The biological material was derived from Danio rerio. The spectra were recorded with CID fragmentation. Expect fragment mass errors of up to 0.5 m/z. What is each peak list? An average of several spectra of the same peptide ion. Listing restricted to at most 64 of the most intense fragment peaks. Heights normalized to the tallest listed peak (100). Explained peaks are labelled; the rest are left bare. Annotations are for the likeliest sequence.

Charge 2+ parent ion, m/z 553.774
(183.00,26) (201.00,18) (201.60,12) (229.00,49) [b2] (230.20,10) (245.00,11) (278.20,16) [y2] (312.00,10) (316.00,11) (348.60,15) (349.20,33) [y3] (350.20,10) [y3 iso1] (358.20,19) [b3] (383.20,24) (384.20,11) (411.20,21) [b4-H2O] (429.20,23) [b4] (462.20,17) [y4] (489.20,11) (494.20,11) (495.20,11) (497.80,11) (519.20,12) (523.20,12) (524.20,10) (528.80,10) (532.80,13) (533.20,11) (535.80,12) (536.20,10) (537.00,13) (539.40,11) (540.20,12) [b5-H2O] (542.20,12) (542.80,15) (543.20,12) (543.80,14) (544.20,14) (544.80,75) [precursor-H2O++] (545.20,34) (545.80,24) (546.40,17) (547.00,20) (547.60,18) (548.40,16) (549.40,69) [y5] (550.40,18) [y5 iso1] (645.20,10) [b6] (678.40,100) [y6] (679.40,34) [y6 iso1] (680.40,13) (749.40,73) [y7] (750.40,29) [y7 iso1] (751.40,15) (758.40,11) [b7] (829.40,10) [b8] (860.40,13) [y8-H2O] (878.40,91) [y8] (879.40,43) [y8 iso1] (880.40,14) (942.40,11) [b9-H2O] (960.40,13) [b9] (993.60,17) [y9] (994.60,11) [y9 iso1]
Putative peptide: LDEAESLAMK (prob. 0.99)
Calculated monoisotopic mass: 1105.5325 Da
Share of listed intensity explained: 60%
Residues the ladder does not order: none